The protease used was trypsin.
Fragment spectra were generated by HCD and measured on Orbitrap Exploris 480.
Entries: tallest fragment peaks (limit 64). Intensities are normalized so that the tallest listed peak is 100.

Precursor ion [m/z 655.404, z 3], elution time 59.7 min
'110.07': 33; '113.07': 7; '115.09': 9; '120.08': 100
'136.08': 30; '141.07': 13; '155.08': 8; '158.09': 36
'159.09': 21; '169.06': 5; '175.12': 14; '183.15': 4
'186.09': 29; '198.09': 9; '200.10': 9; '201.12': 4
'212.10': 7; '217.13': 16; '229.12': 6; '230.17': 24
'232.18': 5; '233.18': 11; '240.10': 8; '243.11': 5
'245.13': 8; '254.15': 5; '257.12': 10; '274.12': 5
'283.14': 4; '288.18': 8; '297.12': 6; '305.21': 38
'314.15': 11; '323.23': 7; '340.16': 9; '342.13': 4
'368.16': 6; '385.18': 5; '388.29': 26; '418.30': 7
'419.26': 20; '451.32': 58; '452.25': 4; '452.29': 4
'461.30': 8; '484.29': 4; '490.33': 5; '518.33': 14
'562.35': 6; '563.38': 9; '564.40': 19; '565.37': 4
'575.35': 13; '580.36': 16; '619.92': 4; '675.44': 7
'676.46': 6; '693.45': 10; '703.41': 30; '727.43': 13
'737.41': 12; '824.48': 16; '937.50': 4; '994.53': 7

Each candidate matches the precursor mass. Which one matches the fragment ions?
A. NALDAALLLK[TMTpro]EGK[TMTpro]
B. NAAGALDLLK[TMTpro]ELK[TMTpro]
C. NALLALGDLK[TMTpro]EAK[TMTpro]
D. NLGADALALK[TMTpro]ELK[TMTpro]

Option B: NAAGALDLLK[TMTpro]ELK[TMTpro]. Counting the matched b and y ions gives 2 for A, 10 for B, 2 for C and 5 for D.

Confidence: 0.99
Peaks accounted for: 451.32 y1+, 564.40 y2+, 693.45 y3+, 563.38 y4++, 619.92 y5++, 676.46 y6++, 186.09 b2+, 257.12 b3+, 314.15 b4+, 385.18 b5+, 675.44 y3-H2O+, 169.06 b2-NH3+, 240.10 b3-NH3+, 297.12 b4-NH3+, 368.16 b5-NH3+, 158.09 a2+, 200.10 int AAG, 305.21 intact tag